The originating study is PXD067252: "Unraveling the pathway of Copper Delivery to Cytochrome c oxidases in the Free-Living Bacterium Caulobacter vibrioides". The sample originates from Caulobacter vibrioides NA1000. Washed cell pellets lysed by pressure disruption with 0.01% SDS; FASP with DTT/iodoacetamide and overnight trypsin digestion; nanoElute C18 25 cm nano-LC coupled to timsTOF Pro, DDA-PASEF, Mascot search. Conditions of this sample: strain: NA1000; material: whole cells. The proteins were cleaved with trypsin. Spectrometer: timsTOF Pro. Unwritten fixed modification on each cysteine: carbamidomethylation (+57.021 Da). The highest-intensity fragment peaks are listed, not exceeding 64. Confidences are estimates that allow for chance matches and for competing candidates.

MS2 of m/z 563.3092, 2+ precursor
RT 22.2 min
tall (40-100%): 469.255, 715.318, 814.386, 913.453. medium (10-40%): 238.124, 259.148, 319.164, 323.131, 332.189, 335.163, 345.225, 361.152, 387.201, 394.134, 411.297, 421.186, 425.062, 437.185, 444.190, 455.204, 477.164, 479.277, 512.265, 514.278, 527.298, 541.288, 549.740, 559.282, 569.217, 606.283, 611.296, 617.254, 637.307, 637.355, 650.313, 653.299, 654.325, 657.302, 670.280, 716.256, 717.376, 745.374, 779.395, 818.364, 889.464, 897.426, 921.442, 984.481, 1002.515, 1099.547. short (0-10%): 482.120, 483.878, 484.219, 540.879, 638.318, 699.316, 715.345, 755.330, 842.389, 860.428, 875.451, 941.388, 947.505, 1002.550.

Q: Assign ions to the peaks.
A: 332.189 = y3 +ANK | 469.255 = y4 +H | 715.318 = y6 +MD | 814.386 = y7 +V | 913.453 = y8 +V | 411.297 = b4

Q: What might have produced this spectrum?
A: VIVVMDHANK, probability 99%